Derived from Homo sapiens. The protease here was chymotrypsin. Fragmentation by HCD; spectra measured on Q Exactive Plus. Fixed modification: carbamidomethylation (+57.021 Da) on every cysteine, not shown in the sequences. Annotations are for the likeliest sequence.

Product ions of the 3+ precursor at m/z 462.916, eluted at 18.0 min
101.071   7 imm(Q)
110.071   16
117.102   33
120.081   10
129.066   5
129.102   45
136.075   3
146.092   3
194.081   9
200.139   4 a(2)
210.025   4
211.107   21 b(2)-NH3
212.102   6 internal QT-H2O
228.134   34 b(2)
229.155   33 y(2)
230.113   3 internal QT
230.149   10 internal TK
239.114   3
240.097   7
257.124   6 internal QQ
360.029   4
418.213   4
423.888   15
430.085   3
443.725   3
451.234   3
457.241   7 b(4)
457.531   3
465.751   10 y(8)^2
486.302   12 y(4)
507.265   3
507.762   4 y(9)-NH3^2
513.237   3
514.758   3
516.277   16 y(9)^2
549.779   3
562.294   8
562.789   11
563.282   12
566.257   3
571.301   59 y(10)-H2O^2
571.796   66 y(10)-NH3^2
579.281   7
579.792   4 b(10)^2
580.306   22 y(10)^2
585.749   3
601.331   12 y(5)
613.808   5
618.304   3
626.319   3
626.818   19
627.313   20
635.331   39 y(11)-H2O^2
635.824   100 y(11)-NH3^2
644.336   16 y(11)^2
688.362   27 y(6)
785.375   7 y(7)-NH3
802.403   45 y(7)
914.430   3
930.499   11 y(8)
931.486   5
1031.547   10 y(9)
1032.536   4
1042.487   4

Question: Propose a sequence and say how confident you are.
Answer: VQQTKNSDRTPL (99%)

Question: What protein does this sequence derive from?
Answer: Vesicle-fusing ATPase (NSF, P46459), residues 525 to 536.

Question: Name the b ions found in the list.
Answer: b2, b4 and b10.

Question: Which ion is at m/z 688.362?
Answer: The identity of the m/z 688.362 peak is y(6): the last 6 residues (SDRTPL), charge 1+.

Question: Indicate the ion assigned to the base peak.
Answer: The signal at m/z 635.824 is annotated y(11)-NH3^2: the last 11 residues (QQTKNSDRTPL), charge 2+ after loss of ammonia.